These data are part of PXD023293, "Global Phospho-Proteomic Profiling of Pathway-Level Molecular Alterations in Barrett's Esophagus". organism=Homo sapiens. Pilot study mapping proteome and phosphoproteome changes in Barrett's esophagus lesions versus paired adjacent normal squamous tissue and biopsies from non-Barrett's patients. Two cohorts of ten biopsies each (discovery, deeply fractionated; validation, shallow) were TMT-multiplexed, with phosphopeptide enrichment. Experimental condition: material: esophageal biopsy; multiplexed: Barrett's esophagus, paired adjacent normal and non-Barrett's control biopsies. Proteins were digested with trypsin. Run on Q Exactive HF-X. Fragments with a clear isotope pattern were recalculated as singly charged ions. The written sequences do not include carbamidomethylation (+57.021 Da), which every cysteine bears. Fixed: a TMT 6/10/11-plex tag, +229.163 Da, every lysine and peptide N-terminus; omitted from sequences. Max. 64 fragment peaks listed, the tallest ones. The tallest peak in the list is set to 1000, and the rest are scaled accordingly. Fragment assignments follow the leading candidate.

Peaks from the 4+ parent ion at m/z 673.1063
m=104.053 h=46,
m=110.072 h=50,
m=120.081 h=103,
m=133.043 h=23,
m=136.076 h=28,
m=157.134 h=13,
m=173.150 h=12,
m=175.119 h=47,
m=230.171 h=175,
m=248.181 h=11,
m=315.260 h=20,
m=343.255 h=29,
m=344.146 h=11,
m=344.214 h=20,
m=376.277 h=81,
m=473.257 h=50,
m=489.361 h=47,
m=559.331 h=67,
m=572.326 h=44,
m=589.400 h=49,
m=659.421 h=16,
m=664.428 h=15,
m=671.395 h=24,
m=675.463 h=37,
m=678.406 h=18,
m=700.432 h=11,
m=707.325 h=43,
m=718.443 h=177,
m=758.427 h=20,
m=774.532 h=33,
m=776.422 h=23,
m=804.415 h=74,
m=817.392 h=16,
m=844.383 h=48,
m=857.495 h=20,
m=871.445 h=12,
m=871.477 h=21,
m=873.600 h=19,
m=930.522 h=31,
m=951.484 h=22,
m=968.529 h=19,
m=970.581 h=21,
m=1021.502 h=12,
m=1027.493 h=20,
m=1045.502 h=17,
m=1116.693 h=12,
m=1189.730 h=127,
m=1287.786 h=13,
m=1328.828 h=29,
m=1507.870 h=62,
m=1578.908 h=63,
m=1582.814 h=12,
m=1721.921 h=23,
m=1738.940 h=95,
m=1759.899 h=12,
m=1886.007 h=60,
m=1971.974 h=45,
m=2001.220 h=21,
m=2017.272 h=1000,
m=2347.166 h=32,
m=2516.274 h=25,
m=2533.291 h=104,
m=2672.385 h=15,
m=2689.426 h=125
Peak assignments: y1 175.119, y3 589.400, y4 718.443, y6 930.522, y7 1287.786, y9 1507.870, y10 1578.908, y11 1738.940, y12 1886.007, y16 2347.166, b1 343.255, b3 559.331, b5 804.415, b6 951.484, b11 1759.899, b13 1971.974, y4-H2O 700.432, y11-NH3 1721.921, b11-H2O 2+ 871.445, a1 315.260, a5 776.422, precursor 2689.426, M immonium 104.053, F immonium 120.081, C(cam) immonium 133.043, Y immonium 136.076, intact tag 230.171
Likeliest peptide: ITDNMFCAGYKPDEGKR
Confidence in the match: 99%
Competing matches: n/a
Mods: only the fixed ones
Calculated monoisotopic mass: 2688.3972 Da
Matched intensity: 41%
Backbone bonds with an ion: 11 of 16